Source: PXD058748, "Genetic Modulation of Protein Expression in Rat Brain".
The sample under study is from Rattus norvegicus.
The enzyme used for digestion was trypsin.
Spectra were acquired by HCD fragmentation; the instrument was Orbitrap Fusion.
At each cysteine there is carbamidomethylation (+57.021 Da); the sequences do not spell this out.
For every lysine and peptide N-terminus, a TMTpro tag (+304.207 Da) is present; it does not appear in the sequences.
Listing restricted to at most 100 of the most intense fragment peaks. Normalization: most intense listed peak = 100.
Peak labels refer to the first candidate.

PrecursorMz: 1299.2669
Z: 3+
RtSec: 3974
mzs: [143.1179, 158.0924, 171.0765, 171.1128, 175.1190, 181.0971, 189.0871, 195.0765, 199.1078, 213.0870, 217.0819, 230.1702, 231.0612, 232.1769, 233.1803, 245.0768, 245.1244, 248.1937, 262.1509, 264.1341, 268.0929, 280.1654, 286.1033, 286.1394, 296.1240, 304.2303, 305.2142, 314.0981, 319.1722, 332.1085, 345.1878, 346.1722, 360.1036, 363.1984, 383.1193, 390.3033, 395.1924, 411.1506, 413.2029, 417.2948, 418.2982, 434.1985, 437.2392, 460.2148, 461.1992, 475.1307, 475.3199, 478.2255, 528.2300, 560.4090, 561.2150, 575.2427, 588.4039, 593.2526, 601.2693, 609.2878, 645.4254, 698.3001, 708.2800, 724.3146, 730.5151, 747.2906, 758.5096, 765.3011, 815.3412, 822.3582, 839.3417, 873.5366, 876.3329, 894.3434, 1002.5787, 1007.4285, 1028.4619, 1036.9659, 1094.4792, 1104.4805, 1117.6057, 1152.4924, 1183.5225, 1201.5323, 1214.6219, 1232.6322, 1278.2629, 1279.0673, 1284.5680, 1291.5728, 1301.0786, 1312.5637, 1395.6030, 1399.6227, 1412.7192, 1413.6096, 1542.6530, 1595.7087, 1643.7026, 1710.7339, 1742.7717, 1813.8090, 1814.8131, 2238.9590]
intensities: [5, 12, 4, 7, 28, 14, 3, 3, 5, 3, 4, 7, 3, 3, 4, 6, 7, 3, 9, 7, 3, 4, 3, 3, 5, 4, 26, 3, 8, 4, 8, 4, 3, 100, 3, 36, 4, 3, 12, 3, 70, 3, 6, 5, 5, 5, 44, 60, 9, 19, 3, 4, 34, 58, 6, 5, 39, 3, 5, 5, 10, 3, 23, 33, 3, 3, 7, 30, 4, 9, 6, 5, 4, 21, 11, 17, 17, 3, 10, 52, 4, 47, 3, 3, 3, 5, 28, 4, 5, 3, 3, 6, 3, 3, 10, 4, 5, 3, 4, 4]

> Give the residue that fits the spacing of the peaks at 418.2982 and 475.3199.
With a residue mass of 57.0215, glycine (G) matches the gap of 57.0217.

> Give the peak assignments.
- 175.1190: y(1) +R
- 262.1509: y(2) +S
- 363.1984: y(3) +T
- 478.2255: y(4) +D
- 593.2526: y(5) +D
- 708.2800: y(6) +D
- 765.3011: y(7) +G
- 894.3434: y(8) +E
- 1007.4285: y(9) +L
- 1104.4805: y(10) +P
- 1201.5323: y(11) +P
- 601.2693: y(11)++
- 418.2982: b(1) +L
- 475.3199: b(2) +G
- 588.4039: b(3) +L
- 645.4254: b(4) +G
- 758.5096: b(5) +I
- 873.5366: b(6) +D
- 1002.5787: b(7) +E
- 1117.6057: b(8) +D
- 1232.6322: b(9) +D
- 158.0924: y(1)-NH3
- 245.1244: y(2)-NH3
- 345.1878: y(3)-H2O
- 346.1722: y(3)-NH3
- 460.2148: y(4)-H2O
- 461.1992: y(4)-NH3
- 575.2427: y(5)-H2O
- 747.2906: y(7)-H2O
- 876.3329: y(8)-H2O
- 1183.5225: y(11)-H2O
- 1284.5680: y(12)-CH4SO
- 1413.6096: y(13)-CH4SO
- 1542.6530: y(14)-CH4SO
- 1643.7026: y(15)-CH4SO
- 1742.7717: y(16)-CH4SO
- 1813.8090: y(17)-CH4SO
- 1214.6219: b(9)-H2O
- 1412.7192: b(11)-H2O
- 390.3033: a(1)
- 560.4090: a(3)
- 730.5151: a(5)
- 143.1179: int. GL-CO
- 171.0765: int. TS-H2O
- 171.1128: int. GL
- 181.0971: int. PT-H2O
- 189.0871: int. TS
- 199.1078: int. PT
- 213.0870: int. DP
- 217.0819: int. DT
- 231.0612: int. DD
- 245.0768: int. DE
- 286.1394: int. GID
- 314.0981: int. DDT-H2O
- 332.1085: int. DDT
- 360.1036: int. DED
- 413.2029: int. DPTV
- 437.2392: int. PPLE
- 475.1307: int. DEDD
- 528.2300: int. PTVDD
- 609.2878: int. PPLEGD
- 305.2142: whole tag
- 1814.8131: y(17)-CH4SO isotope

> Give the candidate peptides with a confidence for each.
LGLGIDEDDPTVDDTSAAVTEEM(+15.99)PPLEGDDDTSR
Match probability: 99%

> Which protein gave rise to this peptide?
Heat shock protein HSP 90-alpha (Hsp90aa1, P82995), residues 695 to 728 (other genes whose proteins hold it: 1).